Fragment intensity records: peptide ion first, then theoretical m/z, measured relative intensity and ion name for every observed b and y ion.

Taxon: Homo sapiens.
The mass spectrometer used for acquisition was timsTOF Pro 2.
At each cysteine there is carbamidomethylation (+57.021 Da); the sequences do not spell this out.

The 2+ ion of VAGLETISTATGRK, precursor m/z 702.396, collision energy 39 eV
[
341.22 | 50 = b4
360.24 | 20 = y3
461.28 | 100 = y4
470.26 | 39 = b5
532.32 | 34 = y5
571.31 | 39 = b6
633.37 | 29 = y6
684.39 | 43 = b7
720.40 | 83 = y7
771.42 | 36 = b8
833.48 | 45 = y8
934.53 | 71 = y9
1063.57 | 45 = y10
1176.66 | 30 = y11
1233.68 | 26 = y12
1304.72 | 22 = y13
]

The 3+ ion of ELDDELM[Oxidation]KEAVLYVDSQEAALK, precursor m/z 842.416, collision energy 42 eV
[
260.20 | 59 = y2
331.23 | 43 = y3
358.16 | 43 = b3
402.27 | 29 = y4
480.75 | 66 = y9^2
531.31 | 29 = y5
560.25 | 32 = b9^2
562.29 | 100 = y10^2
595.77 | 61 = b10^2
602.23 | 43 = b5
645.30 | 59 = b11^2
659.37 | 29 = y6
715.31 | 73 = b6
746.40 | 93 = y7
832.45 | 20 = y15^2
832.91 | 83 = b14^2
861.43 | 73 = y8
862.35 | 19 = b7
890.42 | 57 = b15^2
960.50 | 53 = y9
962.51 | 32 = y17^2
990.44 | 13 = b8
1084.54 | 37 = y19^2
1119.49 | 17 = b9
1123.56 | 69 = y10
1133.53 | 50 = b20^2
1142.06 | 39 = y20^2
1190.52 | 37 = b10
1236.65 | 47 = y11
1289.59 | 22 = b11
1335.72 | 37 = y12
1402.68 | 6 = b12
]

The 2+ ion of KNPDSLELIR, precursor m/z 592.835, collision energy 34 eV
[
243.15 | 47 = b2
455.22 | 45 = b4
530.33 | 45 = y4
643.41 | 51 = y5
730.45 | 7 = y6
845.47 | 33 = y7
942.53 | 100 = y8
1056.57 | 79 = y9
]

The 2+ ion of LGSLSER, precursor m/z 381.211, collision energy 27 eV
[
304.16 | 25 = y2
391.19 | 32 = y3
504.28 | 17 = y4
591.31 | 43 = y5
648.33 | 100 = y6
]

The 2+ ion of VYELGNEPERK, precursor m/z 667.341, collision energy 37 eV
[
392.18 | 69 = b3
529.31 | 51 = y4
658.35 | 100 = y5
805.37 | 49 = b7
829.42 | 74 = y7
942.50 | 74 = y8
1071.54 | 88 = y9
1234.61 | 61 = y10
]

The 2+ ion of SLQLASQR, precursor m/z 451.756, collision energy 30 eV
[
303.18 | 85 = y2
329.18 | 85 = b3
390.21 | 91 = y3
461.25 | 83 = y4
574.33 | 84 = y5
600.34 | 55 = b6
702.39 | 100 = y6
]